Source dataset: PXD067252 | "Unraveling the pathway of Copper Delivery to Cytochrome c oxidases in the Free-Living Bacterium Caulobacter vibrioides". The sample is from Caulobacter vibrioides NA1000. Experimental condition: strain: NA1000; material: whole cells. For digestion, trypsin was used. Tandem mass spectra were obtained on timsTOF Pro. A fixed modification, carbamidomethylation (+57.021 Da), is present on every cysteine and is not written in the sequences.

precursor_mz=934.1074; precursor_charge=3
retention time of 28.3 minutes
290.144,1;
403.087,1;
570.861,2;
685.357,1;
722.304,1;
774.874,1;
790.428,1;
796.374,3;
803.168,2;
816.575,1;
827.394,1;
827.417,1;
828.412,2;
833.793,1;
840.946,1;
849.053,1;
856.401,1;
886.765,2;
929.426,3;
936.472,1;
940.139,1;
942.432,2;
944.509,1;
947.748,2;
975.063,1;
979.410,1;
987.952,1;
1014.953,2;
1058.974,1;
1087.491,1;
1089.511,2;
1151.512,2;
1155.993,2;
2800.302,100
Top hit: GSNKLNANYDRDTVYFDAGANNPQR (0.60)
Peak assignments: 2800.302 is precursor, 942.432 is y9, 1089.511 is y10, 856.401 is b15^2+, 774.874 is b14^2+, 827.417 is y8, 685.357 is b7